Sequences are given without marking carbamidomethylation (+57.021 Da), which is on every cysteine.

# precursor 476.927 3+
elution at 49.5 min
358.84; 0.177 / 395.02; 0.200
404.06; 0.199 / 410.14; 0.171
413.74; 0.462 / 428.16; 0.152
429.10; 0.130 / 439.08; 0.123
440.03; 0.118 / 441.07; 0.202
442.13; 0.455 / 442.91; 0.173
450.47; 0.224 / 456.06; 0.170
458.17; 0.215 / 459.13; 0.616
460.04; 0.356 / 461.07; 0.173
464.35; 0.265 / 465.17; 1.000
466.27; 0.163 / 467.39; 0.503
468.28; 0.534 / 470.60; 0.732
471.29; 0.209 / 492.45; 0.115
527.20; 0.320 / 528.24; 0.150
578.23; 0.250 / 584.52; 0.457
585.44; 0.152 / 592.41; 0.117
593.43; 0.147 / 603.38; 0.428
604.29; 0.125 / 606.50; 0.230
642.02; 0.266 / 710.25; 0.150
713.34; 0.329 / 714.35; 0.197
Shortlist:
- NEAIVADLQTQVK (prob. 90%)
Modified residues: none | Molecular formula: C61H105N17O22 | Explained intensity: 24% | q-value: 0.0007 | Neutral mass: 1427.759 Da
Labelled peaks: 413.74: b8++, 603.38: y5, 713.34: b7, 527.20: b5, 642.02: b12++, 714.35: b7 13C, 358.84: y6++, 428.16: b4, 593.43: y11++, 604.29: y5 13C, 592.41: b11++

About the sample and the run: The proteins underwent trypsin digestion. Tandem mass spectra were obtained by CID. MS2 resolution: low (0.5 m/z tolerance).